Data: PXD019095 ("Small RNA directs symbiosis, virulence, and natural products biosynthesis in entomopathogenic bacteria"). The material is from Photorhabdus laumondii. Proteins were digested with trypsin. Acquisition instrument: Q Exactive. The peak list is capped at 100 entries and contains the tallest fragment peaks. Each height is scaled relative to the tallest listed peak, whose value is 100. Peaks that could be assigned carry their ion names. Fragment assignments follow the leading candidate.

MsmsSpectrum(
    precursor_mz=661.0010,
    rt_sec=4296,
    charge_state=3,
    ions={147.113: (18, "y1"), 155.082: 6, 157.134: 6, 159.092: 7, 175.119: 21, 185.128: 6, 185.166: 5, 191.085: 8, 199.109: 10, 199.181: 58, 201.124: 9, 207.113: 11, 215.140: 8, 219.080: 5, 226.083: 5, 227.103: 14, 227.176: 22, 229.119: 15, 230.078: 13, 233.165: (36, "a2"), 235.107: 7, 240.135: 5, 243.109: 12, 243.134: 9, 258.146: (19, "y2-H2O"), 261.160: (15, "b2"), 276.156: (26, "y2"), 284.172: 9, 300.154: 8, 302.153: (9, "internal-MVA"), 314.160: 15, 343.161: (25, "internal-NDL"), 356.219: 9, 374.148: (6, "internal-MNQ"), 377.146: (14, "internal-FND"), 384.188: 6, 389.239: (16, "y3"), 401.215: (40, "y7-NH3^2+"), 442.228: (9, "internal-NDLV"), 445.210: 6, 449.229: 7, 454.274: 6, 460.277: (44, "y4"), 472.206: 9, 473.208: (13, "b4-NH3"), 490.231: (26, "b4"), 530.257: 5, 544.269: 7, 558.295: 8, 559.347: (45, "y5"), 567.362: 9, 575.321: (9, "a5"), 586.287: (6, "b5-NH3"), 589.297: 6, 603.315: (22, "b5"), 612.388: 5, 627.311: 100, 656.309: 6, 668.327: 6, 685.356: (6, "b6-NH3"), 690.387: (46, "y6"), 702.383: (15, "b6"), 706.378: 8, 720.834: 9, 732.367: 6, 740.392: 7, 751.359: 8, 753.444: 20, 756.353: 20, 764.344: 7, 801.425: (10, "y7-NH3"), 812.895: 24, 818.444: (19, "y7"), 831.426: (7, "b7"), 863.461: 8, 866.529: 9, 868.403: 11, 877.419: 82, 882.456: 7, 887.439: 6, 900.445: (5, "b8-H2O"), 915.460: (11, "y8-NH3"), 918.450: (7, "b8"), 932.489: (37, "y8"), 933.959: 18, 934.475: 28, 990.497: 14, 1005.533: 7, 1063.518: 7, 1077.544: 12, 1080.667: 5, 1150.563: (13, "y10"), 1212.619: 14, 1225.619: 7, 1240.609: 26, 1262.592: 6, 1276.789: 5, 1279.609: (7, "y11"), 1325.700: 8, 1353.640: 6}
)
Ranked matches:
  LFNDLVESMNQMVAIEK, 99%
Modifications: none; Calculated monoisotopic mass: 1979.9696 Da; Precursor error: +5.8 ppm; Explained intensity: 40%; Bond coverage: 14 of 16; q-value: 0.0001; Taxon: Photorhabdus laumondii; Measured neutral mass: 1979.981 Da